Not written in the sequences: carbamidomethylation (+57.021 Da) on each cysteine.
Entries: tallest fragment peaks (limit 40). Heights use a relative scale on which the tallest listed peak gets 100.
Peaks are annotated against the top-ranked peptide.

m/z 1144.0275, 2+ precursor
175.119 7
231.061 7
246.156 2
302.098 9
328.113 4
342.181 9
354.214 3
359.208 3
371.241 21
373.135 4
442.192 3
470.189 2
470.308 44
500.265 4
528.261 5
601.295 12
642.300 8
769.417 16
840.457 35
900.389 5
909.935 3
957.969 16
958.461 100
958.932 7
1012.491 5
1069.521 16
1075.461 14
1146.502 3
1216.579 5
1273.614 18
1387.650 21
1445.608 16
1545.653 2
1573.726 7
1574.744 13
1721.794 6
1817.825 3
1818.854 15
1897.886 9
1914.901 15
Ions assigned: {"y1": 175.119, "b2": 231.061, "b3": 302.098, "PPF internal": 342.181, "y3-NH3": 354.214, "y3": 371.241, "b4": 373.135, "a5": 442.192, "b5": 470.189, "y4": 470.308, "PPFW internal": 528.261, "PPFWN internal": 642.300, "y7": 769.417, "y8": 840.457, "b8": 900.389, "y18(2+)": 957.969, "y10": 1012.491, "y11": 1069.521, "y12": 1216.579, "y13": 1273.614, "y14": 1387.650, "y15": 1573.726, "y18-NH3": 1897.886, "y18": 1914.901}
Best match: N(+0.98)DAAPPFWNGFGGDAPSDVPVR
Reliability: 98%
Modifications: deamidation on N1
Calculated monoisotopic mass: 2286.0342 Da
Share of listed intensity explained: 58%
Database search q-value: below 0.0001
Protein match: cAMP-dependent protein kinase regulatory subunit (SMACR_03233, A0A8S9A2G6)
Location: 51-72
Neutral mass: 2286.040 Da

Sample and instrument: Material from Sordaria macrospora was analysed. Experimental condition: strain: R19027 (wild type); genotype: wild type; genome: PRJNA391581; material: mycelium; time: 7 days; medium: BMM liquid medium; method: trypsin digestion, pH 8. Proteins were cut into peptides with trypsin.